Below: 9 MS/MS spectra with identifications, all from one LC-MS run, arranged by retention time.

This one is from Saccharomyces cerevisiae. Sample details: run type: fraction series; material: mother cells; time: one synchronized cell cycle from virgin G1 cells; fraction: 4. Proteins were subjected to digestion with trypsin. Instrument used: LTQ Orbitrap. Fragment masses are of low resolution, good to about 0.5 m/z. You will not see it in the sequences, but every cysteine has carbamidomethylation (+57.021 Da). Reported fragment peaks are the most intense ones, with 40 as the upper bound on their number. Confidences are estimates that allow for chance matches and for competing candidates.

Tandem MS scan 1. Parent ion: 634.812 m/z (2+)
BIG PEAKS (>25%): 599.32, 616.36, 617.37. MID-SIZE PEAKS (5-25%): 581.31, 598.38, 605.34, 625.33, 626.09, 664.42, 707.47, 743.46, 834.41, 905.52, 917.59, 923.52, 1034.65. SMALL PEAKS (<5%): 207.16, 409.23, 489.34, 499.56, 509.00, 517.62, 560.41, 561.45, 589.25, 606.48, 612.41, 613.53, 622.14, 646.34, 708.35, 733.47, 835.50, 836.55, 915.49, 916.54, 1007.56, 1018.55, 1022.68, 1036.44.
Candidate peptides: {"SFEATQPVFDK": 0.99}
Calculated monoisotopic mass: 1267.6085 Da
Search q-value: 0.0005
Observed mass: 1267.609 Da
Fragment matches:
mz,ion
207.16,a2
409.23,y3
605.34,y5
606.48,y5 iso1
625.33,parent-H2O++
646.34,b6-H2O
664.42,b6
743.46,b7-H2O
834.41,y7
835.50,y7 iso1
905.52,y8
1007.56,b9
1034.65,y9

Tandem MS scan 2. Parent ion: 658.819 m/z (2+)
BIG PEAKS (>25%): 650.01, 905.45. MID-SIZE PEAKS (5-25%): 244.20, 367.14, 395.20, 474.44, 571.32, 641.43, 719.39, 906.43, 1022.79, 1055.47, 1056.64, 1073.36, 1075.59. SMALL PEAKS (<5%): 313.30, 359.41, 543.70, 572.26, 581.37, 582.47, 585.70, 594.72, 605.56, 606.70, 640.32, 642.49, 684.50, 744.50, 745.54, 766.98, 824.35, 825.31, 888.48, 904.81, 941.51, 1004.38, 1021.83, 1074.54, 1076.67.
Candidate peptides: {"QIAVWNMDDPK": 0.99}
Calculated monoisotopic mass: 1315.6231 Da
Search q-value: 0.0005
Observed mass: 1315.623 Da
Fragment matches:
mz,ion
244.20,y2
313.30,b3
395.20,b4-NH3
581.37,b5-NH3
582.47,b5-NH3 iso1
650.01,parent-H2O++
684.50,a6
719.39,y6
888.48,y7-NH3
905.45,y7
906.43,y7 iso1
941.51,b8-NH3
1055.47,b9-H2O
1056.64,b9-H2O iso1
1075.59,y9
1076.67,y9 iso1

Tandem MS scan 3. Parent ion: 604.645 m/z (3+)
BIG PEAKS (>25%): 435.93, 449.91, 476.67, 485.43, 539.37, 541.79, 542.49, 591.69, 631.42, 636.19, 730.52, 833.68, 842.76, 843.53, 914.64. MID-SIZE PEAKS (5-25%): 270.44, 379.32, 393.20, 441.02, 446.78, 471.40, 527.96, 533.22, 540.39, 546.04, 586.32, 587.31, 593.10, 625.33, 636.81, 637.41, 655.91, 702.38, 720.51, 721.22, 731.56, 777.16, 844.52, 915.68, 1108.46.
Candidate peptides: {"KEDDHCLAIVEELIK": 0.99}
Calculated monoisotopic mass: 1810.9135 Da
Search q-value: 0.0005
Observed mass: 1810.913 Da
Fragment matches:
mz,ion
393.20,b6++
441.02,b7-H2O++
449.91,b7++
485.43,b8++
541.79,b9++
591.69,b10++
625.33,b5
631.42,y5
655.91,b11++
720.51,b12++ or y12++
730.52,y6
731.56,y6 iso1
777.16,b13++
833.68,b14++
842.76,y14++
843.53,y7
844.52,y7 iso1
914.64,y8
915.68,y8 iso1

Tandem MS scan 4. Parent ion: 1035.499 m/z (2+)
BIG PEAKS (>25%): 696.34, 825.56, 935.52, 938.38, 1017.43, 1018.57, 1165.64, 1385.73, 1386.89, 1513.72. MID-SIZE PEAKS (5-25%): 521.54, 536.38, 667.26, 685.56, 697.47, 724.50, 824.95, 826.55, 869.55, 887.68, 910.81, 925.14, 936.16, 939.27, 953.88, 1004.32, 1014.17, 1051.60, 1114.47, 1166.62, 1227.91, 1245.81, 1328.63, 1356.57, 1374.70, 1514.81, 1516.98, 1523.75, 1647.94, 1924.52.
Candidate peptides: {"VTVGSLQGYNILECMEEK": 0.99}
Calculated monoisotopic mass: 2068.9809 Da
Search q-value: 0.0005
Observed mass: 2068.983 Da
Fragment matches:
mz,ion
536.38,y4
685.56,b7
696.34,y5
697.47,y5 iso1
724.50,b8-H2O
825.56,y6
826.55,y6 iso1
887.68,b9-H2O
935.52,y16++
938.38,y7
939.27,y7 iso1
1051.60,y8
1165.64,y9
1166.62,y9 iso1
1227.91,b12-H2O
1245.81,b12
1328.63,y10
1374.70,b13
1385.73,y11
1386.89,y11 iso1
1513.72,y12
1514.81,y12 iso1
1516.98,b14-H2O
1647.94,b15-H2O

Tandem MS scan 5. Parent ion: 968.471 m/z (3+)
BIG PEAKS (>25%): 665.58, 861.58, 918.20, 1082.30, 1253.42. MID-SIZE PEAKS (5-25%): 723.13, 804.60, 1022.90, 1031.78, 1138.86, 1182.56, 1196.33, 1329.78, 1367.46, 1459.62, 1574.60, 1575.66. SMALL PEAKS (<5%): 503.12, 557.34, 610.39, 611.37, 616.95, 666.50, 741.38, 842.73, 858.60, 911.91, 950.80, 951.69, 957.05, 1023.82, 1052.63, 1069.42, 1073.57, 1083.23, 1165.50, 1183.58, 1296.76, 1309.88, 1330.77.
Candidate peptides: {"GIDINDITQVINYDPPMSSQQYVHR": 0.99}
Calculated monoisotopic mass: 2902.3920 Da
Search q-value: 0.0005
Observed mass: 2902.391 Da
Fragment matches:
mz,ion
557.34,y4-NH3
616.95,y10++
665.58,y11++
723.13,y12++ or b7-H2O
741.38,b7
804.60,y13++
861.58,y14++
911.91,y23+++
918.20,y15++
1031.78,y17++
1069.42,b10
1082.30,y18++
1138.86,y19++
1182.56,b11
1183.58,b11 iso1
1196.33,y20++
1253.42,y21++
1309.88,y22++
1329.78,y11
1330.77,y11 iso1
1367.46,y23++
1459.62,b13
1574.60,b14
1575.66,b14 iso1

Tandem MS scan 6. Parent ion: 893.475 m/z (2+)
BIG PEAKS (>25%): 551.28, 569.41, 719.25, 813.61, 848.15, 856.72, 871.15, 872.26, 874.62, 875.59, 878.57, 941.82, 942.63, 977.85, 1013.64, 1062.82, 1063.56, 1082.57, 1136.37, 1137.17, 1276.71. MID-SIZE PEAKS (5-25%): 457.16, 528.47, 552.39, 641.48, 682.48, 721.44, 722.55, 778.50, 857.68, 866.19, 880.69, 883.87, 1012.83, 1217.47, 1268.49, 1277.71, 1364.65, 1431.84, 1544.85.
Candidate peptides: {"IQLYSVDGEVLFFQK": 0.90}
Calculated monoisotopic mass: 1784.9349 Da
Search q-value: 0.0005
Observed mass: 1784.935 Da
Fragment matches:
mz,ion
551.28,y4-H2O
569.41,y4
682.48,y5
1082.57,y9
1217.47,b11
1268.49,y11
1364.65,b12
1431.84,y12
1544.85,y13

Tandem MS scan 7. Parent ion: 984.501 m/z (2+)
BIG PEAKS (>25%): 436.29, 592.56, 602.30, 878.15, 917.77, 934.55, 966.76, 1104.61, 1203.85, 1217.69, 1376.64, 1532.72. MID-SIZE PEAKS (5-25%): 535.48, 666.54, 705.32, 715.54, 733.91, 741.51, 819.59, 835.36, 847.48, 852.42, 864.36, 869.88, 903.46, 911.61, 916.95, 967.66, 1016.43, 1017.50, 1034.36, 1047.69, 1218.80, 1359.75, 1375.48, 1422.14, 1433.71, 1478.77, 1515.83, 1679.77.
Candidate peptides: {"NVFEGGFLGLDNIGVFNR": 0.99}
Calculated monoisotopic mass: 1966.9901 Da
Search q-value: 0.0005
Observed mass: 1966.987 Da
Fragment matches:
mz,ion
436.29,y3
535.48,y4
592.56,y5
705.32,y6
819.59,y7
847.48,b8-NH3
864.36,b8
878.15,y16++
903.46,b9-H2O
934.55,y8
1016.43,b10-H2O
1017.50,b10-NH3
1034.36,b10
1047.69,y9
1104.61,y10
1217.69,y11
1218.80,y11 iso1
1359.75,b13-NH3
1376.64,b13
1433.71,b14
1478.77,y14
1515.83,b15-NH3
1532.72,b15
1679.77,b16

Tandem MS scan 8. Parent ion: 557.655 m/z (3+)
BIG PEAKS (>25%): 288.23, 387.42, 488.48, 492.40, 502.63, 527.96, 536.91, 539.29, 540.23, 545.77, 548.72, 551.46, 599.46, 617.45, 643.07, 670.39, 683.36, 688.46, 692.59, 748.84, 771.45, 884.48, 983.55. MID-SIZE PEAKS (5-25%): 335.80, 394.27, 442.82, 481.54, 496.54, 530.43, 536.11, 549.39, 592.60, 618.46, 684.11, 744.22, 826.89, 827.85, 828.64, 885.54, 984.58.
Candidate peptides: {"FPENIGLLVAETVLR": 0.99}
Calculated monoisotopic mass: 1669.9403 Da
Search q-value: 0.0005
Observed mass: 1669.943 Da
Fragment matches:
mz,ion
288.23,y2
387.42,y3
394.27,y7++
442.82,b8++
488.48,y4
492.40,b9++
527.96,b10++
536.11,y10++
592.60,y11++ or b11++
617.45,y5
618.46,y5 iso1
643.07,b12++
688.46,y6
692.59,b13++
748.84,b14++
771.45,b7
884.48,b8
885.54,b8 iso1
983.55,b9
984.58,b9 iso1

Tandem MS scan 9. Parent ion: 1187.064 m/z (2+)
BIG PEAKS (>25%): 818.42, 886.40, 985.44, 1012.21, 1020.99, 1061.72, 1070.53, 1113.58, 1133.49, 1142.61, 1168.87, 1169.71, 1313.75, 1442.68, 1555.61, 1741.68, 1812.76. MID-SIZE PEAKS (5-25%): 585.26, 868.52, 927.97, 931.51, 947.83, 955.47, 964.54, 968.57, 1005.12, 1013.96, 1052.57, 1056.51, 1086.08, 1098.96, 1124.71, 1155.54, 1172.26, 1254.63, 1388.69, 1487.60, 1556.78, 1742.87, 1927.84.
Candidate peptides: {"MMANHSTIVQAEELWADIVGSA": 0.99}
Calculated monoisotopic mass: 2372.1141 Da
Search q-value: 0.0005
Observed mass: 2372.113 Da
Fragment matches:
mz,ion
585.26,b5
818.42,y8
868.52,b8-H2O
886.40,b8
931.51,y9
964.54,b17++
968.57,b9-NH3
985.44,b9
1020.99,b18++ or y19++
1056.51,y20++
1070.53,b19++
1098.96,b20++
1113.58,b10
1142.61,b21++
1313.75,b12
1388.69,y13
1442.68,b13
1487.60,y14
1555.61,b14
1556.78,b14 iso1
1741.68,b15
1742.87,b15 iso1
1812.76,b16
1927.84,b17